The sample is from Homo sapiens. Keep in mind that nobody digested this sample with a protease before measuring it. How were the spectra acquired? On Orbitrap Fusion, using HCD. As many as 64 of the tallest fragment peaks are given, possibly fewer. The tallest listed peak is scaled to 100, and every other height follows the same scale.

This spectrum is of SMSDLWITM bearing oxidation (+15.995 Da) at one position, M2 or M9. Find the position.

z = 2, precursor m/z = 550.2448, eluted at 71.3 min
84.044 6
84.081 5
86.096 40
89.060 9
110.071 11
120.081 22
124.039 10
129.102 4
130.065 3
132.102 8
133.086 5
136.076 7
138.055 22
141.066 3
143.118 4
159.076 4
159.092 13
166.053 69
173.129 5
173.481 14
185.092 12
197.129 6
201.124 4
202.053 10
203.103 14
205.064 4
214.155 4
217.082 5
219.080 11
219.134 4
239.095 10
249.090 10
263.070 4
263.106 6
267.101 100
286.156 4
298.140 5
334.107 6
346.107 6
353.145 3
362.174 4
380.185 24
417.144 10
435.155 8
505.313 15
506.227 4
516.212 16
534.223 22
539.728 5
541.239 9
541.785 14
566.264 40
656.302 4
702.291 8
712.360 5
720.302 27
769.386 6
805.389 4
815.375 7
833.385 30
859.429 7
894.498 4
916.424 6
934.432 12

The modification is assigned to M9: SMSDLWITM(ox). It is M9, and not M2, that fits y1 at 166.053, y2 at 267.101 and y4 at 566.264.

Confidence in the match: 0.99
Peak assignments:
m/z 86.096: imm. L/I
m/z 159.092: imm. W
m/z 166.053: y1
m/z 203.103: y2-CH4SO
m/z 219.080: b2
m/z 249.090: y2-H2O
m/z 267.101: y2
m/z 334.107: int MSD
m/z 362.174: y3-H2O
m/z 380.185: y3
m/z 506.227: a5
m/z 516.212: b5-H2O
m/z 534.223: b5
m/z 541.239: p-H2O^2
m/z 566.264: y4
m/z 702.291: b6-H2O
m/z 720.302: b6
m/z 805.389: a7
m/z 815.375: b7-H2O
m/z 833.385: b7
m/z 916.424: b8-H2O
m/z 934.432: b8